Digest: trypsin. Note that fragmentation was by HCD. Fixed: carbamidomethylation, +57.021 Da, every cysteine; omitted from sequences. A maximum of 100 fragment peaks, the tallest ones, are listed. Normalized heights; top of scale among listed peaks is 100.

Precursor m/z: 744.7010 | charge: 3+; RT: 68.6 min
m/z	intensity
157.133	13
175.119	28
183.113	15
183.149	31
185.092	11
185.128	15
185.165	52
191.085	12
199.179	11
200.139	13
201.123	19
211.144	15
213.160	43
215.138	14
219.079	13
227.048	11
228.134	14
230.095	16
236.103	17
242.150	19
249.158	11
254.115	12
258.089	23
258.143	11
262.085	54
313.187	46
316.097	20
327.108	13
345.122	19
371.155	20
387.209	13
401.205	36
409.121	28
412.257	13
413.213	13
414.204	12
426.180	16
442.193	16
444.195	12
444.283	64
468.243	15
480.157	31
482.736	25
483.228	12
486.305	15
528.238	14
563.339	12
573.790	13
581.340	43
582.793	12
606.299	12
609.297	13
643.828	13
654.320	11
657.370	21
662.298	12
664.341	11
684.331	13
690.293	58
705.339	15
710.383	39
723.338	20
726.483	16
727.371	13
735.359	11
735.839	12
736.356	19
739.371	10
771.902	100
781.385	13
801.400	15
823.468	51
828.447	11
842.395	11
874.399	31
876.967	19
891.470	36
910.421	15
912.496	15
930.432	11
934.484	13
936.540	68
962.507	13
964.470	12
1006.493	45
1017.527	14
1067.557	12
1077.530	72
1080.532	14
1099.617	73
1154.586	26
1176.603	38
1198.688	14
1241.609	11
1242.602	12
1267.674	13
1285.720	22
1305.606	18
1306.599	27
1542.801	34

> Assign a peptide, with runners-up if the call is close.
TCM(ox)APLPCSVYLIEHPSLK
ID confidence: high, 99%

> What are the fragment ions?
b2 = 262.085 | b3-CH4SO = 345.122 | b3 = 409.121 | y4 = 444.283 | b4 = 480.157 | y5-H2O = 563.339 | y5 = 581.340 | a6 = 662.298 | b6 = 690.293 | y6 = 710.383 | y13^2 = 771.902 | y7 = 823.468 | y14^2 = 828.447 | y15^2 = 876.967 | y16^2 = 912.496 | y8 = 936.540 | y9 = 1099.617 | y10 = 1198.688 | y11 = 1285.720 | y13 = 1542.801

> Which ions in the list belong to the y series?
y4, y5, y6, y7, y8, y9, y10, y11, y13, y14, y15 and y16.

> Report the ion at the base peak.
The peak at m/z 771.902 comes from y13^2, that is, the last 13 residues (PCSVYLIEHPSLK), charge 2+.